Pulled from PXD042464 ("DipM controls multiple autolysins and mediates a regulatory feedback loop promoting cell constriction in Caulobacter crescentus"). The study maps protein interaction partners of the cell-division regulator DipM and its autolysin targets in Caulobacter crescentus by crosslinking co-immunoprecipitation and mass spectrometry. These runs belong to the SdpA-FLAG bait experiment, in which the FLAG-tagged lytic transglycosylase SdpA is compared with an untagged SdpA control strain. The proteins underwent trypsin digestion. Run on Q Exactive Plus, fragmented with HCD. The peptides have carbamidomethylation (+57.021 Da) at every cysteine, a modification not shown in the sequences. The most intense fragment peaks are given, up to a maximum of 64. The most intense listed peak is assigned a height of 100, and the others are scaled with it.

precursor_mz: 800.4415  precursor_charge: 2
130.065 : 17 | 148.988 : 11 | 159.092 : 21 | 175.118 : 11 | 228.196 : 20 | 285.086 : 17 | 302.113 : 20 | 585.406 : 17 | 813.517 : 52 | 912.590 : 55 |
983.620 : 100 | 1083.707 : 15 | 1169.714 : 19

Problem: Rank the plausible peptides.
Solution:
1. WDESVAVLDLLLAR (prob. 99%)

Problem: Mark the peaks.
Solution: immonium W = 159.092; y1 = 175.118; b2 = 302.113; y5 = 585.406; y7 = 813.517; y8 = 912.590; y9 = 983.620; y11 = 1169.714

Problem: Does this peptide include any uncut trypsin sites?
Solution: None.

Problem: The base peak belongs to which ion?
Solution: m/z 983.620 is labelled y9, which refers to the last 9 residues (AVLDLLLAR), charge 1+.

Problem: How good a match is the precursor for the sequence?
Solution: The m/z calculates to 800.4407, so the error is +1.0 ppm.

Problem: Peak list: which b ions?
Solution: b2.